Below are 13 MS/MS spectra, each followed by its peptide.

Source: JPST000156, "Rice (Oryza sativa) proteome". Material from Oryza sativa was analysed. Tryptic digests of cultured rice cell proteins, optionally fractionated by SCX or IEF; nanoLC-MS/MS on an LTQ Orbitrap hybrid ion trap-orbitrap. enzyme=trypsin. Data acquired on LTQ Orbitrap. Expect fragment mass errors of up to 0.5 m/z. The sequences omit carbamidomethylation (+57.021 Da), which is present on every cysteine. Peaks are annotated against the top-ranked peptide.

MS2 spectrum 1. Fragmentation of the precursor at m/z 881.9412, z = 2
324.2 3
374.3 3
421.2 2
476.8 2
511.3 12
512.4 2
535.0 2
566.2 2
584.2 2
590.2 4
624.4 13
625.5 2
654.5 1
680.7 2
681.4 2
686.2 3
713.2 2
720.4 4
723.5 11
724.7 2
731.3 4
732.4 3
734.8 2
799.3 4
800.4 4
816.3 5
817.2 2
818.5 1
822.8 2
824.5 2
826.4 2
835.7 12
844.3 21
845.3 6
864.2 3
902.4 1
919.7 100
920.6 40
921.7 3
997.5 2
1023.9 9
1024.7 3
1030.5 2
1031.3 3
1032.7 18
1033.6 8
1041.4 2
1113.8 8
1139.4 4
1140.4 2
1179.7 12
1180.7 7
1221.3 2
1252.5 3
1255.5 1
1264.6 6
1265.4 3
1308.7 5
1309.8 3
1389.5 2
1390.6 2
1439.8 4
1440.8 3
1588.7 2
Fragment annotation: y(3) +QAR = 374.3; y(4) +H = 511.3; y(5) +L = 624.4; y(6) +V = 723.5; y(8) +PV = 919.7; y(9) +L = 1032.7; y(10) +F = 1179.7; y(11) +E = 1308.7; y(12) +M = 1439.8; y(12) 2+ = 720.4; b(2) +YC = 324.2; b(4) +ME = 584.2; b(5) +F = 731.3; b(6) +L = 844.3; b(9) +PVV = 1139.4; b(10) +L = 1252.5; b(13) +HQA = 1588.7; b(4)-H2O = 566.2; b(6)-H2O = 826.4; a(6) = 816.3; y(4) M+1 = 512.4; y(5) M+1 = 625.5; y(6) M+1 = 724.7; b(6) M+1 = 845.3; y(8) M+1 = 920.6; y(9) M+1 = 1033.6; b(9) M+1 = 1140.4; y(10) M+1 = 1180.7; y(11) M+1 = 1309.8; y(12) M+1 = 1440.8
Top hit: YCMEFLPVVLHQAR
Est. probability: 0.99
Molecular formula: C80H123N21O20S2; Precursor mass error: -0.9 ppm; Order taken from the database: Y1-C2, P7-V8, Q12-A13

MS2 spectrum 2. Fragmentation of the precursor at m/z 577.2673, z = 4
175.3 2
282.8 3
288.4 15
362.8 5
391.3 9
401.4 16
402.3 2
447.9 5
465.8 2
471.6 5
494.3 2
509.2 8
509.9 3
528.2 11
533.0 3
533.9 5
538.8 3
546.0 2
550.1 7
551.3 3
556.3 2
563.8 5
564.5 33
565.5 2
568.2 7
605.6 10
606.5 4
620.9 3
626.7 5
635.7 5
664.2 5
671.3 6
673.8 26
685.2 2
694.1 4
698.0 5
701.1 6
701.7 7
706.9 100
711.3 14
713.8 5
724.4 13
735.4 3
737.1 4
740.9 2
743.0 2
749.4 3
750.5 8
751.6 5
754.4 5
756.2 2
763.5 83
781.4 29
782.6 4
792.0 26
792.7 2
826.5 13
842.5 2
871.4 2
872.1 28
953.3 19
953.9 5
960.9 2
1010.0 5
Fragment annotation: y(1) +R = 175.3; y(2) +I = 288.4; y(3) +L = 401.4; y(4) +Y = 564.5; y(5) +C = 724.4; y(6) +G = 781.4; y(6) 2+ = 391.3; y(10) 2+ = 605.6; b(5) = 509.2; b(12) 2+ = 671.3; b(13) 2+ +A = 706.9; b(14) 2+ +L = 763.5; b(15) 2+ +G = 792.0; b(16) 2+ +C = 872.1; b(17) 2+ +Y = 953.3; b(18) 2+ +L = 1010.0; b(18) 3+ = 673.8; y(3) M+1 = 402.3; y(4) M+1 = 565.5; y(6) M+1 = 782.6
Top hit: VGTHNGSFHCDEALGCYLIR
Est. probability: 0.99
Molecular formula: C98H148N30O31S2; Precursor mass error: +1.4 ppm; Source protein: Os02g0686600 protein (Os02g0686600, Q0DYK2); Order taken from the database: V1-N5, G6-C10, D11-E12

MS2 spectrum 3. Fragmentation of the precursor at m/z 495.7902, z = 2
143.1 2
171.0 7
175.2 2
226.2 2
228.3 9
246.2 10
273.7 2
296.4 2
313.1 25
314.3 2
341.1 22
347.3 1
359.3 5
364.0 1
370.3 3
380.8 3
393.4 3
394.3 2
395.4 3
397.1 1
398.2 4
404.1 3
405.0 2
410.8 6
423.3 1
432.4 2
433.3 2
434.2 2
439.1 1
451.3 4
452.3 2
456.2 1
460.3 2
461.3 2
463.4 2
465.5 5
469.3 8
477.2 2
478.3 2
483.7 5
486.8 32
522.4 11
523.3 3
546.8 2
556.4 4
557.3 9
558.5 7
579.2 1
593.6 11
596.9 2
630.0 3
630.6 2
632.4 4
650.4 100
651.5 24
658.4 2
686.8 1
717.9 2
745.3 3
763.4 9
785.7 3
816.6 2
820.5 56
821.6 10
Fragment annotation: y(2) +AR = 246.2; y(3) +L = 359.3; y(4) +Y = 522.4; y(6) +GA = 650.4; y(7) +I = 763.4; y(8) +G = 820.5; y(8) 2+ = 410.8; y(9) 2+ +V = 460.3; b(3) +AVG = 228.3; b(5) +IG = 398.2; b(6) +A = 469.3; b(7) +Y = 632.4; b(8) +L = 745.3; b(6)-H2O = 451.3; a(2) = 143.1; a(4) = 313.1; a(5) = 370.3; prec-H2O 2+ = 486.8; y(4) M+1 = 523.3; y(6) M+1 = 651.5; y(8) M+1 = 821.6
Top hit: AVGIGAYLAR
Est. probability: 0.99
Molecular formula: C45H75N13O12; Precursor mass error: +0.0 ppm; Source protein: Acetyl-CoA carboxylase 1 (ACC1, Q8S6N5); Order taken from the database: A9-R10

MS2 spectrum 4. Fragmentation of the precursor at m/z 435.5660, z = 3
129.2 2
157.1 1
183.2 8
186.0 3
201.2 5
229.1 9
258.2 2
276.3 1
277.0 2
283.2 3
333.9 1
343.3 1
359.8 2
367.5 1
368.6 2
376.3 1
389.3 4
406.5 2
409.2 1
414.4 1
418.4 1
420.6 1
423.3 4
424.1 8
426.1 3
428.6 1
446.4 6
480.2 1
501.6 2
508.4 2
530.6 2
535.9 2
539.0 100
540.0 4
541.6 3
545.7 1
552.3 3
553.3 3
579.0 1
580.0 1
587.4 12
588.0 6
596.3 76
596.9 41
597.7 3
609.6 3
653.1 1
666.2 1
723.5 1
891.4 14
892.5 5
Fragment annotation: y(3) +LEK = 389.3; y(4) +Y = 552.3; y(8) = 891.4; y(8) 2+ = 446.4; y(10) 2+ +GK = 539.0; y(11) 2+ +D = 596.3; b(2) +LD = 229.1; y(1)-H2O = 129.2; y(11)-H2O 2+ = 587.4; a(2) = 201.2; y(8) M+1 = 892.5
Top hit: LDGKPAGNYLEK
Est. probability: 0.99
Molecular formula: C58H93N15O19; Precursor mass error: -0.8 ppm; Source protein: Expressed protein (LOC_Os03g11220, Q10Q42); Order taken from the database: G3-K4, P5-N8, L10-K12

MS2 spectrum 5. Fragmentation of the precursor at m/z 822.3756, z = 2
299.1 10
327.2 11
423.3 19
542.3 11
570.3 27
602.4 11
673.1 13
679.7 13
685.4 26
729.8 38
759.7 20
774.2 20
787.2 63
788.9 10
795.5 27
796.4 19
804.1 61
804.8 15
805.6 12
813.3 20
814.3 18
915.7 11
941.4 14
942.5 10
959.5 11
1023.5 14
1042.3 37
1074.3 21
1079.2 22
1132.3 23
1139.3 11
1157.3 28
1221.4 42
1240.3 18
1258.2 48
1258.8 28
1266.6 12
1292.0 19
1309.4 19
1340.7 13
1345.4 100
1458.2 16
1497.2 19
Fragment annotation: y(3) +FEK = 423.3; y(4) +F = 570.3; y(5) +D = 685.4; y(8) +DIE = 1042.3; y(9) +D = 1157.3; y(10) +T = 1258.2; y(11) +S = 1345.4; y(11) 2+ = 673.1; y(12) 2+ +I = 729.8; y(13) 2+ +N = 787.2; b(3) +ANI = 299.1; b(6) +STD = 602.4; b(9) +DIE = 959.5; b(10) +D = 1074.3; b(11) +F = 1221.4; y(9)-H2O = 1139.3; y(10)-H2O = 1240.3; b(9)-H2O = 941.4; b(9)-H2O M+1 = 942.5
Top hit: ANISTDDIEDFFEK
Est. probability: 0.99
Molecular formula: C72H106N16O28; Precursor mass error: +0.2 ppm; Order taken from the database: D7-E9, F12-K14

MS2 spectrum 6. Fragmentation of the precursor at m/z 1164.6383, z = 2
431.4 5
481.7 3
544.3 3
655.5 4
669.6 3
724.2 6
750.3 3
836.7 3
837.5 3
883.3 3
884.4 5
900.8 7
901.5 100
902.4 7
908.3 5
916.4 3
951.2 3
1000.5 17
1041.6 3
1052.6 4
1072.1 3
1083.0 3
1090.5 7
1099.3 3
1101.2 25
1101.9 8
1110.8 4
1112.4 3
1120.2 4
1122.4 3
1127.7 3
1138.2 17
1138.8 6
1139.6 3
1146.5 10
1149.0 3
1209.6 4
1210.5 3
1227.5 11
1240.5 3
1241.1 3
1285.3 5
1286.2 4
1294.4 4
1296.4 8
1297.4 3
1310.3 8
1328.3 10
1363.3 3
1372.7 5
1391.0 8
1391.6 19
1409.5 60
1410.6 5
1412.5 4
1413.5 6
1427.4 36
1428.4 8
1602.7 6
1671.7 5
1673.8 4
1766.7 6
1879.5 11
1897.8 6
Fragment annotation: y(5) = 544.3; y(8) +PFL = 901.5; y(9) +V = 1000.5; y(10) +T = 1101.2; y(13) +SLA = 1372.7; y(15) +DD = 1602.7; y(16) +A = 1673.8; y(16) 2+ = 837.5; b(12) = 1227.5; b(13) +T = 1328.3; b(14) +V = 1427.4; b(16) +PF = 1671.7; b(18) +LI = 1897.8; y(8)-H2O = 883.3; y(8)-NH3 = 884.4; b(11)-H2O = 1138.2; b(12)-H2O = 1209.6; b(14)-H2O = 1409.5; b(17)-H2O = 1766.7; y(8) M+1 = 902.4; b(12)-H2O M+1 = 1210.5; b(14)-H2O M+1 = 1410.6; b(14) M+1 = 1428.4
Top hit: ELDALLADDSLATVPFLILGNK
Est. probability: 0.90
Molecular formula: C106H174N24O34; Precursor mass error: -0.2 ppm; Source protein: Os01g0254000 protein (Os01g0254000, B9EV02); Order taken from the database: E1-L6, S10-A12, P15-F16, L19-K22

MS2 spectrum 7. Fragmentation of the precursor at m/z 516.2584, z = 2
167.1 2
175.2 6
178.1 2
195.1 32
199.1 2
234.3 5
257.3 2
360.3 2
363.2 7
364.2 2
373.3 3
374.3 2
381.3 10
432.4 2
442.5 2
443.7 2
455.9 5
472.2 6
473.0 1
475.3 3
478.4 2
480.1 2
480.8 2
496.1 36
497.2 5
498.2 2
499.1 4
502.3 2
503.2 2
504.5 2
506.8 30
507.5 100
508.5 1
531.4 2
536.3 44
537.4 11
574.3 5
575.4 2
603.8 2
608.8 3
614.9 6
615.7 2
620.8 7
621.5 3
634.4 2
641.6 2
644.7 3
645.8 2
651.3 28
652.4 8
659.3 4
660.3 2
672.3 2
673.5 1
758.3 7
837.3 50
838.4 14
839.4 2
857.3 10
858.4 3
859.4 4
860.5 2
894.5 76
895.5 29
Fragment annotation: y(3) +VVR = 373.3; y(4) +Y = 536.3; y(5) +D = 651.3; y(6) +W = 837.3; y(7) +G = 894.5; b(2) +HG = 195.1; b(3) +W = 381.3; b(4) +D = 496.1; b(5) +Y = 659.3; b(6) +V = 758.3; b(7) +V = 857.3; b(3)-H2O = 363.2; a(2) = 167.1; prec-H2O 2+ = 507.5; b(3)-H2O M+1 = 364.2; b(4) M+1 = 497.2; y(4) M+1 = 537.4; y(5) M+1 = 652.4; b(5) M+1 = 660.3; y(6) M+1 = 838.4; b(7) M+1 = 858.4; y(7) M+1 = 895.5
Top hit: HGWDYVVR
Est. probability: 0.99
Molecular formula: C48H66N14O12; Precursor mass error: +3.7 ppm; Source protein: NADH dehydrogenase [ubiquinone] iron-sulfur protein 4, mitochondrial (Os07g0585800, A0A0P0X8M5); Order taken from the database: none

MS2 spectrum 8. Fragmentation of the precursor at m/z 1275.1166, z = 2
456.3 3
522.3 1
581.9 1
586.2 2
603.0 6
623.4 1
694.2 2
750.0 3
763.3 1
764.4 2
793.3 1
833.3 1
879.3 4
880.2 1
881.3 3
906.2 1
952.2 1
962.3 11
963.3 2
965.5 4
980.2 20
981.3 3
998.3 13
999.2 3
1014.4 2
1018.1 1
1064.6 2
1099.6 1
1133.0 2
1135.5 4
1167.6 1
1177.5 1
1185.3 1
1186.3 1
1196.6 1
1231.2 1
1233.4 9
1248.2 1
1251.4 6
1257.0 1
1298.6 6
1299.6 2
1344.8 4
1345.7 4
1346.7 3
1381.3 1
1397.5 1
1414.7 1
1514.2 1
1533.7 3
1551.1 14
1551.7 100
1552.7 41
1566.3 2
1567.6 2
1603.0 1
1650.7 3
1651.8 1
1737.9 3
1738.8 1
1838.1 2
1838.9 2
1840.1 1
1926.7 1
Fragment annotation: y(9) = 965.5; y(10) +V = 1064.6; y(11) +A = 1135.5; y(12) +Y = 1298.6; y(15) +PGV = 1551.7; y(16) +V = 1650.7; y(17) +S = 1737.9; y(18) +T = 1838.9; b(9) = 998.3; b(12) +PGV = 1251.4; y(15)-H2O = 1533.7; b(8)-H2O = 881.3; b(9)-H2O = 980.2; b(12)-H2O = 1233.4; b(9)-H2O M+1 = 981.3; b(9) M+1 = 999.2; y(12) M+1 = 1299.6; y(15) M+1 = 1552.7; y(16) M+1 = 1651.8; y(18) M+1 = 1840.1
Top hit: TDAFFETSVPGVYAVGDVATFPMK
Est. probability: 0.99
Molecular formula: C118H173N25O36S; Precursor mass error: -0.4 ppm; Order taken from the database: T1-E6, P10-V12, G16-K24

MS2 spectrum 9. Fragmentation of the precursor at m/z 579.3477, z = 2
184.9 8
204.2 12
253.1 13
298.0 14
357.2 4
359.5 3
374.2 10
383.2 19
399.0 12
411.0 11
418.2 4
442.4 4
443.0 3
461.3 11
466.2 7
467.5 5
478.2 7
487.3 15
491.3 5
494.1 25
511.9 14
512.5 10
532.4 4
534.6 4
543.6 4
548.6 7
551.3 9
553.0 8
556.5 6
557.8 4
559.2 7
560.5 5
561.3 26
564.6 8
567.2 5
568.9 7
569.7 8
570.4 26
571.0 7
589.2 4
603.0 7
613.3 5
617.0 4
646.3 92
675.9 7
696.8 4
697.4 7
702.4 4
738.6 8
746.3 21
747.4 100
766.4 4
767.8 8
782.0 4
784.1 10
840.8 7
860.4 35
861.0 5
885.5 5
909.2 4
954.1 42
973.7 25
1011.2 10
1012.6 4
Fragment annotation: y(2) +GK = 204.2; y(4) +GL = 374.2; y(5) +S = 461.3; y(6) +A = 532.4; y(7) +G = 589.2; y(8) +G = 646.3; y(9) +T = 747.4; y(10) +I = 860.4; y(11) +I = 973.7; y(11) 2+ = 487.3; b(3) +IAI = 298.0; b(5) +IT = 512.5; b(8) +GGA = 697.4; y(4)-NH3 = 357.2; b(5)-H2O = 494.1; b(6)-H2O = 551.3; b(9)-H2O = 766.4; a(4) = 383.2; prec-H2O 2+ = 570.4
Top hit: IAIITGGASGLGK
Est. probability: 0.99
Molecular formula: C51H92N14O16; Precursor mass error: -0.6 ppm; Source protein: NAD dependent epimerase/dehydratase family protein, expressed (LOC_Os11g32030, Q2R3G3); Order taken from the database: I1-A2, G10-L11, G12-K13

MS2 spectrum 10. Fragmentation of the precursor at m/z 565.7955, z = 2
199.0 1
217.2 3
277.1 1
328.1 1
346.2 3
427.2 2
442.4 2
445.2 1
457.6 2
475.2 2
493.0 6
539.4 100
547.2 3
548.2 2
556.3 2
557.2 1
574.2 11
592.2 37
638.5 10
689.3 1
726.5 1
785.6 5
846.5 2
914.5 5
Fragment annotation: y(4) = 442.4; y(5) +P = 539.4; y(6) +V = 638.5; y(7) +F = 785.6; y(8) +E = 914.5; b(2) +SE = 217.2; b(3) +E = 346.2; b(4) +F = 493.0; b(5) +V = 592.2; b(4)-H2O = 475.2; b(5)-H2O = 574.2
Top hit: SEEFVPGPIR
Est. probability: 0.99
Molecular formula: C51H79N13O16; Precursor mass error: -0.3 ppm; Source protein: HECT-type E3 ubiquitin transferase (OsJ_35924, B9GCX0); Order taken from the database: S1-E2, G7-R10

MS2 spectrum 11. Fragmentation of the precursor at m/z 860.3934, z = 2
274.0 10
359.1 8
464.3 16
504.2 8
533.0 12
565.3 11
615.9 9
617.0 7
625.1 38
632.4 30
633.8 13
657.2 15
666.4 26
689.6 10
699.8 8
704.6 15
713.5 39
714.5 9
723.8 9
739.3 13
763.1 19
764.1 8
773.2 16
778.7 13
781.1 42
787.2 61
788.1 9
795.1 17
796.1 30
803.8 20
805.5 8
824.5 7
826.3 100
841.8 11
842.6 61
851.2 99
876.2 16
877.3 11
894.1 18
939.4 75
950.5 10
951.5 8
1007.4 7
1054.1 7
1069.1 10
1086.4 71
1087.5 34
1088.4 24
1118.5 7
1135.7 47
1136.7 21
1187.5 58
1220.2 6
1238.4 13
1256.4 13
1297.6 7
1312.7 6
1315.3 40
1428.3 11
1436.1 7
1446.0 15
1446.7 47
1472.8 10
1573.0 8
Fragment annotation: y(4) = 464.3; y(5) +T = 565.3; y(6) +T = 666.4; y(7) +C = 826.3; y(8) +I = 939.4; y(9) +F = 1086.4; y(10) +T = 1187.5; y(11) +Q = 1315.3; y(12) +M = 1446.7; y(12) 2+ = 723.8; y(13) 2+ +C = 803.8; b(2) +IC = 274.0; b(4) +MQ = 533.0; b(6) +TF = 781.1; b(10) = 1256.4; b(12) +SE = 1472.8; y(3)-H2O = 359.1; y(11)-H2O = 1297.6; b(6)-H2O = 763.1; b(7)-H2O = 876.2; b(10)-H2O = 1238.4; prec-H2O 2+ = 851.2; y(9) M+1 = 1087.5
Top hit: ICMQTFICTTSETK
Est. probability: 0.99
Molecular formula: C71H118N18O25S3; Precursor mass error: +2.6 ppm; Source protein: Os07g0114300 protein (OJ1513_F02.133, Q0D908); Order taken from the database: S11-E12, T13-K14

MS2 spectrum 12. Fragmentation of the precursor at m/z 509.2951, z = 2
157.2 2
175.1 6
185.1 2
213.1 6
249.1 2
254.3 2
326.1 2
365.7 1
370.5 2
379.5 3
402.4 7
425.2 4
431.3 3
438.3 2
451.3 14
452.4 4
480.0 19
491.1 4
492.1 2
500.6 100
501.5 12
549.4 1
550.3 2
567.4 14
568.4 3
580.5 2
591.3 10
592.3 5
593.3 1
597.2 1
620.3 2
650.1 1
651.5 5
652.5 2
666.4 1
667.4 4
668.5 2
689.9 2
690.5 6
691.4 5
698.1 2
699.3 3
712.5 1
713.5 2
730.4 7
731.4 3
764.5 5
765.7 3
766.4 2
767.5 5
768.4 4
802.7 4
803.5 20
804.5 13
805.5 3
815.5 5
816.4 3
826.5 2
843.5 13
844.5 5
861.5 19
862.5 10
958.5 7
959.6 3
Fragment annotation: y(1) +R = 175.1; y(3) +YL = 451.3; y(5) +AE = 651.5; y(6) +I = 764.5; y(7) +P = 861.5; y(7) 2+ = 431.3; b(4) = 438.3; b(5) +E = 567.4; b(6) +Y = 730.4; b(7) +L = 843.5; y(1)-H2O = 157.2; b(5)-H2O = 549.4; b(5)-NH3 = 550.3; prec-H2O 2+ = 500.6; y(3) M+1 = 452.4; b(5) M+1 = 568.4; y(5) M+1 = 652.5; b(6) M+1 = 731.4; y(6) M+1 = 765.7; y(7) M+1 = 862.5
Top hit: RPIAEYLR
Est. probability: 0.99
Molecular formula: C46H76N14O12; Precursor mass error: -1.0 ppm; Order taken from the database: none

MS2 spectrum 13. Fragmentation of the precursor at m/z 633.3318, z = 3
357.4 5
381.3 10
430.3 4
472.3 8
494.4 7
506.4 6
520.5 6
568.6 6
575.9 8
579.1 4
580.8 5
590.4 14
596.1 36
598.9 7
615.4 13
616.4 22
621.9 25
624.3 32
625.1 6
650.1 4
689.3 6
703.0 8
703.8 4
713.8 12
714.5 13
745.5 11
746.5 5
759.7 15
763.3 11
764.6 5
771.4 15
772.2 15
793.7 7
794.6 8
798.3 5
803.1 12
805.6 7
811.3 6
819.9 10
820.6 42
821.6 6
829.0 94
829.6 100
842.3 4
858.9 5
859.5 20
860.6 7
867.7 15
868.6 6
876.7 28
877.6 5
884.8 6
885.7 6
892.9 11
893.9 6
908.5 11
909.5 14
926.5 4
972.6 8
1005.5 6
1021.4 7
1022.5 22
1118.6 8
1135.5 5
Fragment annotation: y(3) +SFK = 381.3; y(4) +L = 494.4; y(6) +NH = 745.5; y(7) +N = 859.5; y(7) 2+ = 430.3; y(8) +I = 972.6; y(10) 2+ +YY = 650.1; y(11) 2+ +K = 713.8; y(12) 2+ +D = 771.4; y(13) 2+ +D = 829.0; y(14) 2+ +K = 892.9; y(14) 3+ = 596.1; b(3) +LKD = 357.4; b(4) +D = 472.3; b(7) +KYY = 926.5; b(8) 2+ +I = 520.5; b(11) 2+ +NNH = 703.0; b(12) 2+ +L = 759.7; b(13) 2+ +S = 803.1; b(14) 2+ +F = 876.7; y(13)-H2O 2+ = 819.9; b(7)-H2O = 908.5; b(14)-H2O 2+ = 867.7; y(7) M+1 = 860.6
Top hit: LKDDKYYINNHLSFK
Est. probability: 0.99
Molecular formula: C88H132N22O25; Precursor mass error: +0.1 ppm; Order taken from the database: N10-H11